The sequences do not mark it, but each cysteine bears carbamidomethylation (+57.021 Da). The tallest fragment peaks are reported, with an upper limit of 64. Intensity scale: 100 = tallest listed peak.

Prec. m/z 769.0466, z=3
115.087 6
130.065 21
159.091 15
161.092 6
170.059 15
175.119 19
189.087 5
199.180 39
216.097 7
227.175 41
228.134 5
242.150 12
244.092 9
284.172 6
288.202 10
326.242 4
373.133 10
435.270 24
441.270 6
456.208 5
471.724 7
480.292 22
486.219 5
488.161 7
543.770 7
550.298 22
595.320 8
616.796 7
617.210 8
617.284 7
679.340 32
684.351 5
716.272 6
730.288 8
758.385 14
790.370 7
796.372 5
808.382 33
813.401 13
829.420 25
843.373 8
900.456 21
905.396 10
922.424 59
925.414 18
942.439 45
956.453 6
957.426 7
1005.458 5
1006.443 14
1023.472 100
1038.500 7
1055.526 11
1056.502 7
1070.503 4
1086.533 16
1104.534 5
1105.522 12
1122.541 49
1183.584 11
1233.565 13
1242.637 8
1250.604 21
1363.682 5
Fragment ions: 175.12 is y1 | 199.18 is a2 | 216.10 is int. TN | 227.18 is b2 | 228.13 is int. QV | 242.15 is int. IQ | 244.09 is int. EN | 288.20 is y2 | 326.24 is b3 | 373.13 is int. ENE | 435.27 is y3 | 441.27 is b4 | 486.22 is int. NEEI | 488.16 is int. DENE | 550.30 is y4 | 616.80 is y10-H2O^2 | 617.28 is y10-NH3^2 | 679.34 is y5 | 684.35 is b6 | 790.37 is y6-H2O | 796.37 is b7-NH3 | 808.38 is y6 | 813.40 is b7 | 905.40 is y7-NH3 | 922.42 is y7 | 925.41 is b8-NH3 | 942.44 is b8 | 1005.46 is y8-H2O | 1006.44 is y8-NH3 | 1023.47 is y8 | 1038.50 is b9-NH3 | 1055.53 is b9 | 1104.53 is y9-H2O | 1105.52 is y9-NH3 | 1122.54 is y9 | 1183.58 is b10 | 1233.57 is y10-NH3 | 1250.60 is y10 | 1363.68 is y11
Ranked matches: {"LLVDENEEIQVTNEEDFIR": "99%"}
Formula: C99H157N25O38; Precursor error: +2.5 ppm; Share of listed intensity explained: 73%; Bonds covered: 16 of 18; Source protein: Zinc finger FYVE domain-containing protein 1 (ZFYVE1, Q9HBF4); Observed mass: 2304.118 Da; Residues the ladder does not order: E5-N6

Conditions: The specimen is from Homo sapiens. The method of fragmentation was HCD.